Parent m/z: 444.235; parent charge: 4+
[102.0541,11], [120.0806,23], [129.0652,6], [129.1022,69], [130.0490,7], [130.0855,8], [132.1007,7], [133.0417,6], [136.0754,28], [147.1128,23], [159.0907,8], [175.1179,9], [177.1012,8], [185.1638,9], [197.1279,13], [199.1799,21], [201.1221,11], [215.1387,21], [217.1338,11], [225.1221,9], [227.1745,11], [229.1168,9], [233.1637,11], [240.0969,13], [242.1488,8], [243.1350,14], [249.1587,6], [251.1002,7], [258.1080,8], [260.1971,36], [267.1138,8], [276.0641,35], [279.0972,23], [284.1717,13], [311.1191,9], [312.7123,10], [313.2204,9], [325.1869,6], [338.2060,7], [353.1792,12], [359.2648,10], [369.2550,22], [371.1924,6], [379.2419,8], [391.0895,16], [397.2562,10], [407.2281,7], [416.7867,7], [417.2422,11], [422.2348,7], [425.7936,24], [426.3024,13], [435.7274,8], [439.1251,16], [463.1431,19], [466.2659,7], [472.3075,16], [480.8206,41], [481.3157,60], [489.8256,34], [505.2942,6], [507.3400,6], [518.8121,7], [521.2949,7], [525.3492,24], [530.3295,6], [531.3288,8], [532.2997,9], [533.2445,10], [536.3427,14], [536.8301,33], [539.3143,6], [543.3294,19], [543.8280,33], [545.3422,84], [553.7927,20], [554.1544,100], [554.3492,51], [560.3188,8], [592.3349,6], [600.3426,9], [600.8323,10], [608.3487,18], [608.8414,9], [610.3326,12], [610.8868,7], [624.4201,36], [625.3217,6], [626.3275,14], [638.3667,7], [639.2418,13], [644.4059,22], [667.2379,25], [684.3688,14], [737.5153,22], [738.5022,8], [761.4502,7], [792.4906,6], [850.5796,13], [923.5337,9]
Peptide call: YDC[+57.0215]DLEQLIVKIHK (prob. 0.99)
Modified residues: carbamidomethylation on C3 | Order taken from the database: Y1-D2
Fragment ions:
E immonium	102.05
y(1)-H2O	129.10
y(1)-NH3	130.09
C(cam) immonium	133.04
Y immonium	136.08
y(1)	147.11
a(2)	251.10
b(2)	279.10
y(2)	284.17
y(5) 2+	312.71
internal-LEQ-H2O	353.18
y(6) 2+	369.26
internal-LEQ	371.19
y(3)-H2O	379.24
internal-DC[+57.0215]D	391.09
y(3)	397.26
y(7) 2+	425.79
b(3)	439.13
y(8)-NH3 2+	481.32
y(8) 2+	489.83
y(4)-H2O	507.34
y(4)	525.35
y(9)-H2O 2+	545.34
b(4)	554.15
y(9) 2+	554.35
y(10) 2+	610.89
y(5)	624.42
a(5)	639.24
b(5)	667.24
y(7)	850.58

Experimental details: The fragmentation method was HCD. Material: synthetic peptides.